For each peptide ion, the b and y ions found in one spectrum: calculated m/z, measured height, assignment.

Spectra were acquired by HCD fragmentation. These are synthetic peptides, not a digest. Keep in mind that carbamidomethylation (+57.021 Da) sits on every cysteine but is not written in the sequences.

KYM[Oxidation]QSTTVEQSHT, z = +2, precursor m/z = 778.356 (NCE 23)
718.827 = 999 [b12^2+]; 714.309 = 427 [y12^2+]; 257.124 = 333 [y2];
601.258 = 278 [y5]; 344.156 = 238 [y3]; 955.455 = 221 [b8];
1299.589 = 186 [b11]; 989.453 = 173 [y9]; 902.421 = 166 [y8];
472.215 = 155 [y4]; 1084.498 = 149 [b9]; 1117.512 = 120 [y10];
1264.547 = 106 [y11]; 1212.557 = 106 [b10]; 801.374 = 96 [y7];
1427.611 = 89 [y12]; 700.326 = 80 [y6]; 632.777 = 80 [y11^2+];
856.387 = 78 [b7]; 439.201 = 72 [b3]; 567.260 = 65 [b4];
755.339 = 57 [b6]; 292.166 = 57 [b2]

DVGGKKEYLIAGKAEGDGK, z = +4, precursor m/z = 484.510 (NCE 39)
204.134 = 999 [y2]; 576.262 = 651 [y6]; 832.416 = 499 [y9];
376.183 = 421 [y4]; 416.712 = 404 [y9^2+]; 761.379 = 401 [y8];
505.225 = 283 [y5]; 215.103 = 263 [b2]; 147.113 = 202 [y1];
381.193 = 171 [y8^2+]; 473.254 = 161 [y10^2+]; 704.357 = 124 [y7];
457.241 = 105 [b5]; 945.500 = 104 [y10]; 574.312 = 87 [y17^3+];
319.161 = 79 [y3]; 352.682 = 74 [y7^2+]; 529.796 = 38 [y11^2+];
739.896 = 35 [y14^2+]; 714.378 = 30 [b7]; 877.441 = 28 [b8];
272.124 = 26 [b3]; 1058.584 = 22 [y11]; 329.146 = 20 [b4];
585.336 = 18 [b6]; 990.525 = 16 [b9]; 439.224 = 16 [b8^2+];
675.849 = 15 [y13^2+]; 552.308 = 13 [b10^2+]

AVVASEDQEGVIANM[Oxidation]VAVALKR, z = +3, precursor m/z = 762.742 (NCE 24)
1009.023 = 999 [y19^2+]; 973.504 = 836 [y18^2+]; 171.113 = 746 [b2];
270.181 = 623 [b3]; 1058.557 = 428 [y20^2+]; 865.467 = 355 [y16^2+];
929.988 = 270 [y17^2+]; 341.218 = 195 [b4]; 679.403 = 156 [y13^2+];
175.119 = 103 [y1]; 743.924 = 101 [y14^2+]; 807.953 = 83 [y15^2+];
544.816 = 73 [y10^2+]; 929.421 = 72 [b9]; 557.293 = 53 [b6];
487.335 = 51 [y4]

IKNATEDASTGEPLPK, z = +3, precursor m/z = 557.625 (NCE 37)
244.166 = 999 [y2]; 772.384 = 399 [b7]; 454.302 = 347 [y4];
640.366 = 321 [y6]; 741.414 = 199 [y7]; 147.113 = 179 [y1];
828.446 = 131 [y8]; 427.266 = 127 [b4]; 657.357 = 117 [b6];
528.314 = 105 [b5]; 843.421 = 91 [b8]; 386.695 = 47 [b7^2+];
583.345 = 39 [y5]; 242.186 = 32 [b2]; 356.229 = 30 [b3];
357.250 = 28 [y3]; 227.655 = 19 [y4^2+]; 371.211 = 15 [y7^2+]

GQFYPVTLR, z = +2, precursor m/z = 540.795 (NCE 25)
585.372 = 999 [y5]; 895.504 = 769 [y7]; 186.087 = 577 [b2];
748.435 = 458 [y6]; 333.156 = 357 [b3]; 293.190 = 99 [y5^2+];
496.219 = 60 [b4]; 374.721 = 37 [y6^2+]; 389.251 = 25 [y3];
448.255 = 21 [y7^2+]; 488.319 = 19 [y4]; 175.119 = 17 [y1];
288.203 = 7 [y2]; 692.340 = 6 [b6]

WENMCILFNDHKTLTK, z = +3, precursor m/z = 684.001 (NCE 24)
867.937 = 999 [y14^2+]; 932.458 = 474 [y15^2+]; 316.129 = 290 [b2];
745.395 = 269 [y12^2+]; 810.915 = 172 [y13^2+]; 665.380 = 125 [y11^2+];
952.445 = 89 [b15^2+]; 430.172 = 54 [b3]; 364.227 = 48 [y6^2+];
608.838 = 42 [y10^2+]; 552.296 = 41 [y9^2+]; 478.762 = 28 [y8^2+];
147.113 = 26 [y1]